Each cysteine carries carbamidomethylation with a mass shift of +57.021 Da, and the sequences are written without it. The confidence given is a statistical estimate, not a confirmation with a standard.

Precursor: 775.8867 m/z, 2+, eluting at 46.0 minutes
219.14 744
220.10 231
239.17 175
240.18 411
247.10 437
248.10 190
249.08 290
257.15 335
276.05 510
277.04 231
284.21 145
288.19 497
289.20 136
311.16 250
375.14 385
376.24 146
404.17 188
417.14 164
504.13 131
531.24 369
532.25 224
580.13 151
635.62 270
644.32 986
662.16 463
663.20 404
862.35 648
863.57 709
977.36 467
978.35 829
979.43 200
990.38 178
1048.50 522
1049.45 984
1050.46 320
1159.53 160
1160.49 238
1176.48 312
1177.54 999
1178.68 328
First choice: VFQQADSLMNELR
Est. probability: 0.99
Alternatives: n/a
Modifications: none
Monoisotopic mass: 1549.7559 Da
Mass error: +1.9 ppm
Source protein: Amicoumacin kinase (amiN, O34640)
Location: 178-190
Protein's organism: Bacillus subtilis
Observed mass: 1549.759 Da
Peak labels: 219.14 (a2+), 862.35 (y7+), 1048.50 (y9+), 288.19 (y2+), 977.36 (y8+), 662.16 (y5+), 247.10 (b2+), 375.14 (b3+), 531.24 (y4+), 1176.48 (y10+), 417.14 (y3+), 1159.53 (y10-NH3+)

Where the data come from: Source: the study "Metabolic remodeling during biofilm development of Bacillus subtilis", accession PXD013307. Sample origin: Bacillus subtilis subsp. subtilis NCIB 3610 = ATCC 6051 = DSM 10. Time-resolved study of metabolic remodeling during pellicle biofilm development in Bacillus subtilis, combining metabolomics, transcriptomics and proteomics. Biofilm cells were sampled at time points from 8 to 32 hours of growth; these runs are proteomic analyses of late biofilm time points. The sample: strain: NCIB 3610; material: pellicle biofilm cells; time: 28 h. Cleavage enzyme: trypsin. Tandem mass spectra were obtained by HCD. Expect fragment mass errors of up to 0.5 m/z.